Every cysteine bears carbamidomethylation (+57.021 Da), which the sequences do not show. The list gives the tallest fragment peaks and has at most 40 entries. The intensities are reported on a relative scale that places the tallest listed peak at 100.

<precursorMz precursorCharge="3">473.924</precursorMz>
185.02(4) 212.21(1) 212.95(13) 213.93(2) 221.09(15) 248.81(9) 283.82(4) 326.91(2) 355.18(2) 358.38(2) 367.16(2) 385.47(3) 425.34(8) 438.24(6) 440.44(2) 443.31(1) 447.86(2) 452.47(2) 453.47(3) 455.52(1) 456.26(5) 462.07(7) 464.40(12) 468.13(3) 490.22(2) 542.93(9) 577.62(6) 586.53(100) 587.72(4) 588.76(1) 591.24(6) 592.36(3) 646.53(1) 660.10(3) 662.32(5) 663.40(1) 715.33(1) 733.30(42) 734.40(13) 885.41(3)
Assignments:
y(10)(2+)	586.53
a(2)	221.09
b(2)	248.81
y(9)(2+)	542.93
y(5)	660.10
y(7)	885.41
Possible peptides:
- TFSAKPQEVERK | 0.75

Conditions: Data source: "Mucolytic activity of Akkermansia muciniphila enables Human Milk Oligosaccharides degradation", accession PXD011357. Sample: Akkermansia muciniphila ATCC BAA-835. Recorded for this sample: strain: Muc T (ATCC BAA-835); material: cells; genotype: wild type; medium: basal medium with 0.5% purified mucin; time: 15 h. Cleavage enzyme: trypsin. Note that the data were acquired on LTQ Orbitrap with CID fragmentation. Low-resolution MS/MS; allow 0.5 m/z on fragment masses.